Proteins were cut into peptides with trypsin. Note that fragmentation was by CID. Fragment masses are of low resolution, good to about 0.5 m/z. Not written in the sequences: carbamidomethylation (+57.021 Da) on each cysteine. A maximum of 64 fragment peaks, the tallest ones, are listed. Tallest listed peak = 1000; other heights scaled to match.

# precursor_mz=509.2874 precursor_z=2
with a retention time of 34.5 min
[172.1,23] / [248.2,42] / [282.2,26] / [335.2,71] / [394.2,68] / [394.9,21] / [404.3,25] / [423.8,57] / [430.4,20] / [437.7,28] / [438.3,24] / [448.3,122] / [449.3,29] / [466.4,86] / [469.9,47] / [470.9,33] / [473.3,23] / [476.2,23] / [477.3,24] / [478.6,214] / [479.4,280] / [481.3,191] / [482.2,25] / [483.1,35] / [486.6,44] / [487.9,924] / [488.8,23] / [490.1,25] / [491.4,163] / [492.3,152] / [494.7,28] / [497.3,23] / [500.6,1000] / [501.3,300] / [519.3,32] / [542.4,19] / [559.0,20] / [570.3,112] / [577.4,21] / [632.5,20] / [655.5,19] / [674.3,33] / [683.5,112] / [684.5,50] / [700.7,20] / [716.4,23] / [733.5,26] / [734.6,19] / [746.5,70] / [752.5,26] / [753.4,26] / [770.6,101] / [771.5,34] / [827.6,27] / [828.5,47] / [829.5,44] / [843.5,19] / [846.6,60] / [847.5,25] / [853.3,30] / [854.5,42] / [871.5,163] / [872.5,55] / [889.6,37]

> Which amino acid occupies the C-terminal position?
Lysine, K.

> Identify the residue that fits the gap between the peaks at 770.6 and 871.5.
gap=100.9; residue=threonine (T); residue mass=101.0

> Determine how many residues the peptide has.
It contains 8 residues.

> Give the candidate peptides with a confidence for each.
[Carbamyl]-QIRELSTK
Confidence: strong, 90%

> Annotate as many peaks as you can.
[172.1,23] b1 / [248.2,42] y2 / [282.2,26] n/a / [335.2,71] y3 / [394.2,68] n/a / [394.9,21] n/a / [404.3,25] n/a / [423.8,57] y7^2 / [430.4,20] n/a / [437.7,28] n/a / [438.3,24] n/a / [448.3,122] y4 / [449.3,29] y4 M+1 / [466.4,86] n/a / [469.9,47] n/a / [470.9,33] n/a / [473.3,23] n/a / [476.2,23] n/a / [477.3,24] n/a / [478.6,214] n/a / [479.4,280] n/a / [481.3,191] n/a / [482.2,25] n/a / [483.1,35] n/a / [486.6,44] n/a / [487.9,924] n/a / [488.8,23] n/a / [490.1,25] n/a / [491.4,163] n/a / [492.3,152] n/a / [494.7,28] n/a / [497.3,23] n/a / [500.6,1000] precursor-H2O^2 / [501.3,300] precursor-NH3^2 / [519.3,32] n/a / [542.4,19] n/a / [559.0,20] n/a / [570.3,112] b4 / [577.4,21] y5 / [632.5,20] n/a / [655.5,19] n/a / [674.3,33] n/a / [683.5,112] b5 / [684.5,50] b5 M+1 / [700.7,20] n/a / [716.4,23] y6-NH3 / [733.5,26] y6 / [734.6,19] n/a / [746.5,70] n/a / [752.5,26] b6-H2O / [753.4,26] b6-NH3 / [770.6,101] b6 / [771.5,34] b6 M+1 / [827.6,27] n/a / [828.5,47] y7-H2O / [829.5,44] n/a / [843.5,19] n/a / [846.6,60] y7 / [847.5,25] y7 M+1 / [853.3,30] n/a / [854.5,42] b7-NH3 / [871.5,163] b7 / [872.5,55] b7 M+1 / [889.6,37] n/a

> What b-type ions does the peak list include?
b1, b4, b5, b6 and b7.